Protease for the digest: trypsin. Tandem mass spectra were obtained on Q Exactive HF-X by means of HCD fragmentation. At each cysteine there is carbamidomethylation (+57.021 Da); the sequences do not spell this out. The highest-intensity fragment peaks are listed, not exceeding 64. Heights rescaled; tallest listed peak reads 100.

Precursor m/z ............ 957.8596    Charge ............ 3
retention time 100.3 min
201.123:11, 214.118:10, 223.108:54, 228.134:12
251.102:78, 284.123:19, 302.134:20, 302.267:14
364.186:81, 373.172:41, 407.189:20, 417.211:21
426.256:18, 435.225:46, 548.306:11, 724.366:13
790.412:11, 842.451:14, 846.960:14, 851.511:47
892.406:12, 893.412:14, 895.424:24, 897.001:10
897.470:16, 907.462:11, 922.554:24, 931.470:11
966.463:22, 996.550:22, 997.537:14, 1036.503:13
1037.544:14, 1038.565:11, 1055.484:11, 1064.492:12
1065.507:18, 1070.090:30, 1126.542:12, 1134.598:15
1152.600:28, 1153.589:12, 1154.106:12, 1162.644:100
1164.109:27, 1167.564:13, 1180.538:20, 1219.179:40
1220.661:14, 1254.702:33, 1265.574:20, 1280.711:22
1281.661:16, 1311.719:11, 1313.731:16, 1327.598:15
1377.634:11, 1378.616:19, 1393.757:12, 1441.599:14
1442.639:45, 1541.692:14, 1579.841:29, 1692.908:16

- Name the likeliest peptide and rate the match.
  SYLALGQFSIVLGEIKDDAPPALQAVR 99%

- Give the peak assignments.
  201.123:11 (int. SI), 214.118:10 (none), 223.108:54 (a2+), 228.134:12 (none)
251.102:78 (b2+), 284.123:19 (int. DAP), 302.134:20 (none), 302.267:14 (none)
364.186:81 (b3+), 373.172:41 (none), 407.189:20 (none), 417.211:21 (b4-H2O+)
426.256:18 (y8++), 435.225:46 (b4+), 548.306:11 (b5+), 724.366:13 (none)
790.412:11 (y15++), 842.451:14 (none), 846.960:14 (y16++), 851.511:47 (y8+)
892.406:12 (none), 893.412:14 (none), 895.424:24 (none), 897.001:10 (none)
897.470:16 (none), 907.462:11 (none), 922.554:24 (y9+), 931.470:11 (none)
966.463:22 (none), 996.550:22 (y19++), 997.537:14 (none), 1036.503:13 (none)
1037.544:14 (none), 1038.565:11 (none), 1055.484:11 (none), 1064.492:12 (none)
1065.507:18 (none), 1070.090:30 (y20++), 1126.542:12 (none), 1134.598:15 (y11-H2O+)
1152.600:28 (y11+), 1153.589:12 (none), 1154.106:12 (y22-NH3++), 1162.644:100 (y22++)
1164.109:27 (none), 1167.564:13 (none), 1180.538:20 (none), 1219.179:40 (y23++)
1220.661:14 (none), 1254.702:33 (y24++), 1265.574:20 (none), 1280.711:22 (y12+)
1281.661:16 (none), 1311.719:11 (none), 1313.731:16 (none), 1327.598:15 (none)
1377.634:11 (none), 1378.616:19 (none), 1393.757:12 (y13+), 1441.599:14 (none)
1442.639:45 (none), 1541.692:14 (none), 1579.841:29 (y15+), 1692.908:16 (y16+)